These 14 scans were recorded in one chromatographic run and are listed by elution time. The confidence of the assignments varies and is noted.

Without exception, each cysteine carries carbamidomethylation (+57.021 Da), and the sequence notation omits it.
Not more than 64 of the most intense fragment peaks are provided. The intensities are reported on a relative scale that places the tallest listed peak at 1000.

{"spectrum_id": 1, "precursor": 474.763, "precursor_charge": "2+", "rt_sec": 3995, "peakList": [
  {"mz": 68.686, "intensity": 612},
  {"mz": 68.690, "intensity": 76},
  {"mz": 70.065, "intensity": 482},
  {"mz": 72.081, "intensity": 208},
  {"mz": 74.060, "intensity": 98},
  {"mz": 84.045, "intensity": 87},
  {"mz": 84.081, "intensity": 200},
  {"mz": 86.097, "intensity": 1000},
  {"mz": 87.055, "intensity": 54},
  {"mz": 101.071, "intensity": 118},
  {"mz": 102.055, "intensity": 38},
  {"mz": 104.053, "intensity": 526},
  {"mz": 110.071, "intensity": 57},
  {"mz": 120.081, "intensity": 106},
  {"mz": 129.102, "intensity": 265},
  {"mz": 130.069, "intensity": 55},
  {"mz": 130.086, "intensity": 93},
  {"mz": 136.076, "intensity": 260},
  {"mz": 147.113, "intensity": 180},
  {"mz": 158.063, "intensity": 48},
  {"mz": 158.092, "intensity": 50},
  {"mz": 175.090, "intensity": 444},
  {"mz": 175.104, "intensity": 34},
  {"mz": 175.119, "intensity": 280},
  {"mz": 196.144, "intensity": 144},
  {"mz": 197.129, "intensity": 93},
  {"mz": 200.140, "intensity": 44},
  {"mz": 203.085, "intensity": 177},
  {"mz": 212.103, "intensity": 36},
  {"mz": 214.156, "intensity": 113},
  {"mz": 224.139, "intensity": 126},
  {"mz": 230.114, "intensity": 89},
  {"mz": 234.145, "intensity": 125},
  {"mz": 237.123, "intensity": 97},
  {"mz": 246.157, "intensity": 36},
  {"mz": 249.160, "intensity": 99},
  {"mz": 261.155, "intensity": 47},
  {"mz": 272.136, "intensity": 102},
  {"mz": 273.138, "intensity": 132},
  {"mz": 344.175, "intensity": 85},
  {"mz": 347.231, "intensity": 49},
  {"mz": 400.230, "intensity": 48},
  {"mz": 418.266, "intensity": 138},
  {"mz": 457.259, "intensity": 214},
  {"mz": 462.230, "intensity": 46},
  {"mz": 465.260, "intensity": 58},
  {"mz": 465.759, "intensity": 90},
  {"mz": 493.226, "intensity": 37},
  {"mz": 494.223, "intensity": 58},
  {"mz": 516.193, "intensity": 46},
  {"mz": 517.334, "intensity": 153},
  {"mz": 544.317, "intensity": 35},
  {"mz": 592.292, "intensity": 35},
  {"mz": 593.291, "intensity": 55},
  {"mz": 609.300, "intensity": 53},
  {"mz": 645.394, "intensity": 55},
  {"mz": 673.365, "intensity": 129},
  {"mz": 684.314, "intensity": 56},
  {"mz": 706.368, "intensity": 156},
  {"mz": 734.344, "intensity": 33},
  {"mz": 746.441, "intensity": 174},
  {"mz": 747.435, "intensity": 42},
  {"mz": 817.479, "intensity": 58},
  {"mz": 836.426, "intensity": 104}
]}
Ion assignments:
147.113: y1 +K
234.145: y2 +S
347.231: y3 +L
418.266: y4 +A
517.334: y5 +V
645.394: y6 +Q
746.441: y7 +T
817.479: y8 +A
203.085: b2 +MA
129.102: y1-H2O
130.086: y1-NH3
175.090: a2
465.759: p-H2O(2+)
72.081: immonium V
74.060: immonium T
84.045: immonium Q-NH3
84.081: immonium K-NH3
86.097: immonium L/I
101.071: immonium Q
104.053: immonium M
Potential peptides:
- MATQVALSK, probability 99%

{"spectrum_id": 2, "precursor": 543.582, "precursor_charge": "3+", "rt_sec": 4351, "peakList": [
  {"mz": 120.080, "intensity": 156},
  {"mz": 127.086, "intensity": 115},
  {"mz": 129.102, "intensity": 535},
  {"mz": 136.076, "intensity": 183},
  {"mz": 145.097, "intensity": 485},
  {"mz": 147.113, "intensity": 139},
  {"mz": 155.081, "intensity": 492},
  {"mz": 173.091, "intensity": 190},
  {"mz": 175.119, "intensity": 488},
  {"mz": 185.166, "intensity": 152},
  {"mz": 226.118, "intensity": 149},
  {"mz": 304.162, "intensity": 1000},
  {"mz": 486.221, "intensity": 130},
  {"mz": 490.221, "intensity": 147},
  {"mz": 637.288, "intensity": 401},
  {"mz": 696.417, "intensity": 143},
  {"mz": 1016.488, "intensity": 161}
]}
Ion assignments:
175.119: y1 +R
304.162: y2 +E
490.221: y4 +AD
637.288: y5 +F
1016.488: y8 +HEI
486.221: y13(3+)
173.091: b2 +TA
155.081: b2-H2O
145.097: a2
226.118: int(APG)
120.080: immonium F
Potential peptides:
- TAPGGNDHEIFADER, probability 90%

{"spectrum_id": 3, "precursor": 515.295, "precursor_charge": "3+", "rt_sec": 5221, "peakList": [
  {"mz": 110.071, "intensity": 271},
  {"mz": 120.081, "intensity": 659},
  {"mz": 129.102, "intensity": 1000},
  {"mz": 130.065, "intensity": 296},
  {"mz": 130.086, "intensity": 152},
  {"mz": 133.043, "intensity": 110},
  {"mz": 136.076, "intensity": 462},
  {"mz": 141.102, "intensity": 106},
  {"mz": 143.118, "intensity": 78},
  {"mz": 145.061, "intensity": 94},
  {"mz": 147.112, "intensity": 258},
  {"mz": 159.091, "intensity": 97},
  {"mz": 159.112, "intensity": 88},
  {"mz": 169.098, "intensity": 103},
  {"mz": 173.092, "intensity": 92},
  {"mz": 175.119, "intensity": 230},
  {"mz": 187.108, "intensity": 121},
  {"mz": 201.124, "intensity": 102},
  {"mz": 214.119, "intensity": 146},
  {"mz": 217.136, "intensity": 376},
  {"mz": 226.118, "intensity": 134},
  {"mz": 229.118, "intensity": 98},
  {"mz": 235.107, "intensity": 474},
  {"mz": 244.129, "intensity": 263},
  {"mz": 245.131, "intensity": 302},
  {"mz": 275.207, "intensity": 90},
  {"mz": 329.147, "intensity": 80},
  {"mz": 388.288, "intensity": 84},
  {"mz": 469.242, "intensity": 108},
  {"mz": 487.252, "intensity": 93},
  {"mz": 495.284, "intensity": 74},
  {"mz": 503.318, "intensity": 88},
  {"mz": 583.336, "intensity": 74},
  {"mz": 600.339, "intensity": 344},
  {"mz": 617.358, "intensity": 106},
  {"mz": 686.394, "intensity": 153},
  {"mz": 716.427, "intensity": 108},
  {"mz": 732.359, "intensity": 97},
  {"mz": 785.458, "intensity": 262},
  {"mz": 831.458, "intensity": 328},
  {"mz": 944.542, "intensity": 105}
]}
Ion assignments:
147.112: y1 +K
275.207: y2 +K
388.288: y3 +L
503.318: y4 +D
617.358: y5 +N
716.427: y6 +V
831.458: y7 +D
944.542: y8 +L
244.129: b2 +DK
173.092: b3(2+) +T
487.252: b5 +AA
600.339: b6 +L
129.102: y1-H2O
130.086: y1-NH3
226.118: b2-H2O
469.242: b5-H2O
329.147: int(DVN)
Potential peptides:
- DKTAALLDVNDLKK, probability 99%

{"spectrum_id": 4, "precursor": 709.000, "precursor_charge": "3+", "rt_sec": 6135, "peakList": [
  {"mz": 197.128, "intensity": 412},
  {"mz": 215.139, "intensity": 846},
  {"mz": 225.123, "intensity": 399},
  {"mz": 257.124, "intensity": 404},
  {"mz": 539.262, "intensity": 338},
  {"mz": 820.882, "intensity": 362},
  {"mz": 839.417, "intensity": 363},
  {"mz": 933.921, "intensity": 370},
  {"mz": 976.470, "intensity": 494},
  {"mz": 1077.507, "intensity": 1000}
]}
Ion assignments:
839.417: y6
976.470: y7 +H
1077.507: y8 +T
539.262: y8(2+)
820.882: y13(2+)
225.123: b2-H2O
215.139: a2
Potential peptides:
- ELQNGEFMVTHCEIVYR, probability 90%

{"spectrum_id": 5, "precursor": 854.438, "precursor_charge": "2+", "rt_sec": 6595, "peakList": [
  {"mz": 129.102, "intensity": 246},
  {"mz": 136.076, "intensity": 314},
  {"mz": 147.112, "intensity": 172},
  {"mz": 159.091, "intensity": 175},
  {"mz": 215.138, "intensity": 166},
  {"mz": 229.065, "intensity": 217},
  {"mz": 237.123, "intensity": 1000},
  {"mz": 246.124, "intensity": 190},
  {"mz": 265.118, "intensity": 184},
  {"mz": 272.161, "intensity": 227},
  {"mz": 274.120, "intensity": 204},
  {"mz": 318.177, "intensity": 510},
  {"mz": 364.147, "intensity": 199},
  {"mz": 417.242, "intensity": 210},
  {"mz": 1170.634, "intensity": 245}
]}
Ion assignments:
147.112: y1 +K
318.177: y3 +GN
417.242: y4 +V
1170.634: y11
265.118: b2 +TY
129.102: y1-H2O
237.123: a2
246.124: int(SW-CO)
274.120: int(SW)
136.076: immonium Y
159.091: immonium W
Potential peptides:
- TYSWENAQVVLVGNK, probability 90%

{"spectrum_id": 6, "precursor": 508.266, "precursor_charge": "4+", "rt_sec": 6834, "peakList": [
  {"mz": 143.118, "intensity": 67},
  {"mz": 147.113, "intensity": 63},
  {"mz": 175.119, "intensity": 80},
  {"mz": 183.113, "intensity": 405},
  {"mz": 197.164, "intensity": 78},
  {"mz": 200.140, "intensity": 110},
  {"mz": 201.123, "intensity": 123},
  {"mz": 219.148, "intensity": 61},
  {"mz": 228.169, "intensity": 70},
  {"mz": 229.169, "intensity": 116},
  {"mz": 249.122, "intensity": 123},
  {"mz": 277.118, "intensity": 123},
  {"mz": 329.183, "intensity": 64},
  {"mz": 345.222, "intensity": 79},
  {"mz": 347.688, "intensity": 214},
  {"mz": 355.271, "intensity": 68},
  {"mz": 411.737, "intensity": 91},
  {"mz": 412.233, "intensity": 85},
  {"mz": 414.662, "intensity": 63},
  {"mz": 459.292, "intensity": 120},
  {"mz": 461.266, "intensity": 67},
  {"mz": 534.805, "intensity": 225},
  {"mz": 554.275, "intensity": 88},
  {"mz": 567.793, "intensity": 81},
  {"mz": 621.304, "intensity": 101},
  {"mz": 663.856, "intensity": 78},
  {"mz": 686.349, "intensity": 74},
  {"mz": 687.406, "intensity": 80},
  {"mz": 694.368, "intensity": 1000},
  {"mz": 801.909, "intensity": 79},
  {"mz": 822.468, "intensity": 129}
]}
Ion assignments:
175.119: y1 +R
694.368: y5
347.688: y5(2+)
822.468: y6 +K
411.737: y6(2+)
461.266: y7(2+) +V
534.805: y8(2+) +F
663.856: y10(2+) +EE
801.909: y12(2+) +FE
686.349: b6-H2O
201.123: a2
200.140: int(AK)
228.169: int(VK)
249.122: int(FE-CO)
277.118: int(FE)
Potential peptides:
- EVAKFEEEFVKPQFFR, probability 90%

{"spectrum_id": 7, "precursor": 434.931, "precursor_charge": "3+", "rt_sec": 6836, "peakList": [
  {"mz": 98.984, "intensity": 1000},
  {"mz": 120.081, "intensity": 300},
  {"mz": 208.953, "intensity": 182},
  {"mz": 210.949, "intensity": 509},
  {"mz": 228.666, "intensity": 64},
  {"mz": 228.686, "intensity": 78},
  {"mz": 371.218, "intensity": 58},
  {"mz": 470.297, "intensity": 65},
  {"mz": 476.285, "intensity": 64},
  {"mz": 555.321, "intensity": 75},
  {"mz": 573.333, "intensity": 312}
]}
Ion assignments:
476.285: y4
573.333: y5 +P
470.297: b4
555.321: y5-H2O
120.081: immonium F
Potential peptides:
- KLDIFLPTSIR, probability 90%

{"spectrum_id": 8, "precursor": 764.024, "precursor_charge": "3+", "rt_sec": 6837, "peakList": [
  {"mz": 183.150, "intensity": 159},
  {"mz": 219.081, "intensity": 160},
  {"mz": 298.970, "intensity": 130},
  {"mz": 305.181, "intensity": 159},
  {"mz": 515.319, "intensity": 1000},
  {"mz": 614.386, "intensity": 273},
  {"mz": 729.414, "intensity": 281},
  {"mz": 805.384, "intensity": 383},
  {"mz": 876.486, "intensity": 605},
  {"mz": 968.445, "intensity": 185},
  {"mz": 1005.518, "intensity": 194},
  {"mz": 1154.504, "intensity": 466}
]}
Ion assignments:
305.181: y3 +GTK
515.319: y5 +PI
614.386: y6 +V
729.414: y7 +D
876.486: y8 +F
1005.518: y9 +E
805.384: b7
968.445: b8 +Y
1154.504: b10 +AD
Potential peptides:
- KTEPYDAYADMEFDVPIGTK, probability 90%

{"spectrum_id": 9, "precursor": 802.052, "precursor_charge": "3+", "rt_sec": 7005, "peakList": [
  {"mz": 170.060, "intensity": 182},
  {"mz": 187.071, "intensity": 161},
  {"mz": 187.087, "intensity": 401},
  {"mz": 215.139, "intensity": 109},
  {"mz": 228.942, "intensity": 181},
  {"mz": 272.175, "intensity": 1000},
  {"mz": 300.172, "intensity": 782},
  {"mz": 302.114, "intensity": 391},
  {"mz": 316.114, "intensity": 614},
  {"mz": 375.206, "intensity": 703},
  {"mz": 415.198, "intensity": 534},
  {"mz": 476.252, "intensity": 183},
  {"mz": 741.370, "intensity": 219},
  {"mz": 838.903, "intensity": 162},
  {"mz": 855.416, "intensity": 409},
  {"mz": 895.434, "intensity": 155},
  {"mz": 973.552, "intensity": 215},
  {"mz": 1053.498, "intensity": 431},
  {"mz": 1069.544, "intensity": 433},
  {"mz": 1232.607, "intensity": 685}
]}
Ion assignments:
375.206: y3 +PMK
476.252: y4 +T
741.370: y6 +HQ
855.416: y7 +N
1069.544: y9 +TI
1232.607: y10 +Y
838.903: y14(2+)
895.434: y15(2+) +L
300.172: b2 +IW
415.198: b3 +D
272.175: a2
187.071: int(DA)
215.139: int(TI)
302.114: int(WD)
316.114: int(DAE)
Potential peptides:
- IWDAELGNCLYTINHQTPMK, probability 99%

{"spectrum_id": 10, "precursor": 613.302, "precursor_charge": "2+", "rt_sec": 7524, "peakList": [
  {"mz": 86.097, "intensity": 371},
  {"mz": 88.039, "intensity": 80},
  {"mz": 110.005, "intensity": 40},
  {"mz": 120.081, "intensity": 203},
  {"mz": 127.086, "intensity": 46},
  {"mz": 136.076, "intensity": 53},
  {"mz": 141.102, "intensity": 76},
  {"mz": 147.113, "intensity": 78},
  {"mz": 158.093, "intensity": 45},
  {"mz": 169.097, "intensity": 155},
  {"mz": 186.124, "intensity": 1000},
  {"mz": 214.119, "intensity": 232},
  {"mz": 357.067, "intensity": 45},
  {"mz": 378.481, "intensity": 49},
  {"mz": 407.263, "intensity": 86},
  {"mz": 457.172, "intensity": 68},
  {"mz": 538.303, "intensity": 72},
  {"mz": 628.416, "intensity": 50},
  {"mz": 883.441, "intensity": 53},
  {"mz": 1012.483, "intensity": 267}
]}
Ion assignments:
147.113: y1 +K
407.263: y3 +FL
538.303: y4 +M
883.441: y7 +DMV
1012.483: y8 +E
214.119: b2 +NV
186.124: a2
86.097: immonium L/I
88.039: immonium D
120.081: immonium F
Potential peptides:
- NVEDMVMFLK, probability 99%

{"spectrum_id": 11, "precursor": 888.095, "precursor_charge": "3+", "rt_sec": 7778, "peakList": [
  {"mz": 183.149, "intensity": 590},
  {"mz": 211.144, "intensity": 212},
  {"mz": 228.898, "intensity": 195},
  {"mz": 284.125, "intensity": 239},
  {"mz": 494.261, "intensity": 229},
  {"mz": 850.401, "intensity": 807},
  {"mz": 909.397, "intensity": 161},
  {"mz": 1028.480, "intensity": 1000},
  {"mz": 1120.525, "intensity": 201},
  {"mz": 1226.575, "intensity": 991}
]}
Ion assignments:
1028.480: y18(2+)
1120.525: y20(2+) +AI
1226.575: y22(2+) +PD
850.401: y23(3+) +P
211.144: b2 +LP
494.261: b5 +PDA
183.149: a2
284.125: int(PDA)
Potential peptides:
- LPPDAIPGNFADRECLLGMEFSGR, probability 60%

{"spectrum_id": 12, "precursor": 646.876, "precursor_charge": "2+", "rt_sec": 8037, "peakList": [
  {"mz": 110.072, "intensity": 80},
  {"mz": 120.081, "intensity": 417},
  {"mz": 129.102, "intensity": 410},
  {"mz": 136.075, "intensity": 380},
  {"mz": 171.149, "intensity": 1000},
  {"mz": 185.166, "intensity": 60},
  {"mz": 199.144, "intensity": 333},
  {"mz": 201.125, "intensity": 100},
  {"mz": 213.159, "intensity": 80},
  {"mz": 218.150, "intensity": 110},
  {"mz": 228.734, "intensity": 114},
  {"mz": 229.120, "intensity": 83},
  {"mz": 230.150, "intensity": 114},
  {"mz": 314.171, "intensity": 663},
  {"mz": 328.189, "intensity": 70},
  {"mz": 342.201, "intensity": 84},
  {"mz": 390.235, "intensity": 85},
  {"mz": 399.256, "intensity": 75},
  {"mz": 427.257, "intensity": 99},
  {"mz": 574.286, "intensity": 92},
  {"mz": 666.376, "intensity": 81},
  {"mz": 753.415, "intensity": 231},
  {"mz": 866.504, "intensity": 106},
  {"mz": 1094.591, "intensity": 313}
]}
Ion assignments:
218.150: y2 +KA
390.235: y4 +AT
666.376: y6 +YI
753.415: y7 +S
866.504: y8 +I
199.144: b2 +VV
314.171: b3 +D
427.257: b4 +L
201.125: y2-NH3
171.149: a2
229.120: int(DL)
230.150: int(TK)
328.189: int(VDL)
342.201: int(DLI)
136.075: immonium Y
Potential peptides:
- VVDLISYIATKA, probability 99%

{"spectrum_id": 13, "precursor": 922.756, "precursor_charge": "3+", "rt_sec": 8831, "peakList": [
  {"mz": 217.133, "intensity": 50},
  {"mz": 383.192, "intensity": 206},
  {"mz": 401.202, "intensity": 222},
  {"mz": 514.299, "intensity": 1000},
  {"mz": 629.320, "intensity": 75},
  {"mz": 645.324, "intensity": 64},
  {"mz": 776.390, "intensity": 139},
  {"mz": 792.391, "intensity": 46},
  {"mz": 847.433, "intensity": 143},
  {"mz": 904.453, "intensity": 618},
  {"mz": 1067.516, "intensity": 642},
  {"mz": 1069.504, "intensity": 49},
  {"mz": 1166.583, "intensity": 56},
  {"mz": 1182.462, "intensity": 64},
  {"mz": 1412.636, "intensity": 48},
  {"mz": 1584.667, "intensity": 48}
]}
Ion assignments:
514.299: y4
629.320: y5 +D
776.390: y6 +F
847.433: y7 +A
904.453: y8 +G
1067.516: y9 +Y
1166.583: y10 +V
401.202: b4
645.324: b6 +PF
792.391: b7 +F
383.192: b4-H2O
Potential peptides:
- EGLTPFFACCTAGSTVYGAFDPLER, probability 90%

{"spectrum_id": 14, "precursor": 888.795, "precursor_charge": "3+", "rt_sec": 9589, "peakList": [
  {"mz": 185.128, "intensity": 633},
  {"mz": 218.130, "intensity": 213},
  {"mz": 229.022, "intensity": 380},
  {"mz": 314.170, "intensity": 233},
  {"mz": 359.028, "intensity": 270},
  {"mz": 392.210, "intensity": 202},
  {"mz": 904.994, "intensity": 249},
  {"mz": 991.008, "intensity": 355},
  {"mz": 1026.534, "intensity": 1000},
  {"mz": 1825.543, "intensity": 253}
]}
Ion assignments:
392.210: y4
904.994: y17(2+)
991.008: y19(2+) +GD
1026.534: y20(2+) +A
185.128: b2 +AL
314.170: b3 +E
Potential peptides:
- ALEADIAGDTSGEFRDLLVSLVTGSK, probability 60%

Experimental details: The origin of the sample is Caenorhabditis elegans. Conditions of this sample: material: whole animals, neuronal proteins labelled by TurboID; genotype: pkc-1(nj3) loss of function; pan-neuronal TurboID; time: young adult; extract: streptavidin-enriched proteins, total peptides. The peptides come from proteins digested with trypsin. Acquisition: HCD on Q Exactive HF.